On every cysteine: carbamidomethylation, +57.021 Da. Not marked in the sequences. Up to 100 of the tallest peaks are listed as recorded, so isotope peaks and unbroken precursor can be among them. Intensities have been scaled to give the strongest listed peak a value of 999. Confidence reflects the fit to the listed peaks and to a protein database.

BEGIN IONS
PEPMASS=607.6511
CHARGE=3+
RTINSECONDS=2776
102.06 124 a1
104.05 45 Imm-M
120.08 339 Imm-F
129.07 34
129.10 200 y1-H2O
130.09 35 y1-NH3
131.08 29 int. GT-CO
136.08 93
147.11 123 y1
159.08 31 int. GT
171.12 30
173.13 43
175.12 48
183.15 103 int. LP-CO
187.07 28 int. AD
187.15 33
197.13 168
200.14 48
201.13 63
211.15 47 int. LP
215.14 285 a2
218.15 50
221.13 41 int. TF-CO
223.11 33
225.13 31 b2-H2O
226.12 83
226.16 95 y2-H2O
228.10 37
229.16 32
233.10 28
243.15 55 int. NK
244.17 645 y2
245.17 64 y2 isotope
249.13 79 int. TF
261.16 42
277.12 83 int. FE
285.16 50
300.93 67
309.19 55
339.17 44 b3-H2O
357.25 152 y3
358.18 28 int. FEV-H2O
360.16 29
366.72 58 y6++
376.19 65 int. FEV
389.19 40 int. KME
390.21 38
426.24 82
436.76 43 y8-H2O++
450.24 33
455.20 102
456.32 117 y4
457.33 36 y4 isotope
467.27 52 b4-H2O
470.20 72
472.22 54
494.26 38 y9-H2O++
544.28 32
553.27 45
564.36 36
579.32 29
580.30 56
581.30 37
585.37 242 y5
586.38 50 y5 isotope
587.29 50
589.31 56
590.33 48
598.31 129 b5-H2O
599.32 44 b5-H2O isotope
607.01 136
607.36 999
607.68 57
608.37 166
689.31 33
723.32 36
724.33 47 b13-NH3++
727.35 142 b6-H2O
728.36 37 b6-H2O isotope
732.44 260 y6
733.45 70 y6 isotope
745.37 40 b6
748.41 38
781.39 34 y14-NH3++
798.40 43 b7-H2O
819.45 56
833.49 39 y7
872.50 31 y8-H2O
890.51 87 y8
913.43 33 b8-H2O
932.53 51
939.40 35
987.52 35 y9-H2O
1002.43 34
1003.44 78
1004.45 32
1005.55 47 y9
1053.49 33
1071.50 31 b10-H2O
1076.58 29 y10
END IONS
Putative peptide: EINKMEADGTFEVLPK (confidence 0.99)
Molecular formula: C80H129N19O27S | Theoretical neutral mass: 1819.9026 Da | Mass error: +15.8 ppm | Explained intensity: 56% | From protein: Small ribosomal subunit protein uS2 (rpsB, A0A2R7ZZQ9) | Protein positions: 116-131 | Measured neutral mass: 1819.931 Da | Order not fixed by the main ion series: E1-E6

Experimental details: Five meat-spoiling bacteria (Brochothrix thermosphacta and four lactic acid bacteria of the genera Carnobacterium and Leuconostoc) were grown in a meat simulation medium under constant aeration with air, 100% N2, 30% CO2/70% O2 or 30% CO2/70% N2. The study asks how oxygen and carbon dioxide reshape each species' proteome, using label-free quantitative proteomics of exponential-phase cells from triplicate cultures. Experimental condition: material: bacterial cells; medium: meat simulation medium; time: exponential growth phase. Proteins were cut into peptides with trypsin. Fragment spectra were generated by HCD and measured on Q Exactive HF-X.